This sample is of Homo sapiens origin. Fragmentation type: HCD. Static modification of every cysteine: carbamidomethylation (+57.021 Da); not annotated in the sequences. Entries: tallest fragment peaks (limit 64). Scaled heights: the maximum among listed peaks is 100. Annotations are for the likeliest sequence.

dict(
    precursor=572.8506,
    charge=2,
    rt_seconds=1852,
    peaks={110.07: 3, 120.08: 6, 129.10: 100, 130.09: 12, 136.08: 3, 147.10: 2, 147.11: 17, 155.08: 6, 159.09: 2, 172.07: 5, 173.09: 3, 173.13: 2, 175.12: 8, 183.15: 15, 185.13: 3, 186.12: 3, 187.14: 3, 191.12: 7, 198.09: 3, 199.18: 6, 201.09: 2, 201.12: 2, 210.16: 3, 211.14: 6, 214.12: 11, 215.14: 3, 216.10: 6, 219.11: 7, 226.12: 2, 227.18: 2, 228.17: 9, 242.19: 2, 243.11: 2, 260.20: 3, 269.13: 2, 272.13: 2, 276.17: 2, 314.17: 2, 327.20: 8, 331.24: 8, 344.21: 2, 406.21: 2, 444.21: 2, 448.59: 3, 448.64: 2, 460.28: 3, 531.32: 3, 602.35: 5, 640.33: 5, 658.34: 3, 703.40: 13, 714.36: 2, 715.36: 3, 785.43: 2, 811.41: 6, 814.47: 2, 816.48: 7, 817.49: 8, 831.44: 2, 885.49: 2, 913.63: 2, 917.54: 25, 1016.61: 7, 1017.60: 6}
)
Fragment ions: 147.11 -> y_1 +K, 260.20 -> y_2 +L, 331.24 -> y_3 +A, 460.28 -> y_4 +E, 531.32 -> y_5 +A, 602.35 -> y_6 +A, 703.40 -> y_7 +T, 816.48 -> y_8 +L, 917.54 -> y_9 +T, 1016.61 -> y_10 +V, 228.17 -> b_2 +KV, 814.47 -> b_8, 885.49 -> b_9 +A, 129.10 -> y_1-H2O, 130.09 -> y_1-NH3, 242.19 -> y_2-H2O, 210.16 -> b_2-H2O, 211.14 -> b_2-NH3, 272.13 -> int. AAE, 314.17 -> int. EAL, 817.49 -> y_8 M+1
Proposed sequence: KVTLTAAEALK (very high)
Mods: none
Calculated monoisotopic mass: 1143.6863 Da
Backbone bonds with an ion: 10 of 10
Source protein: Dual specificity tyrosine-phosphorylation-regulated kinase 4 (DYRK4, Q9NR20)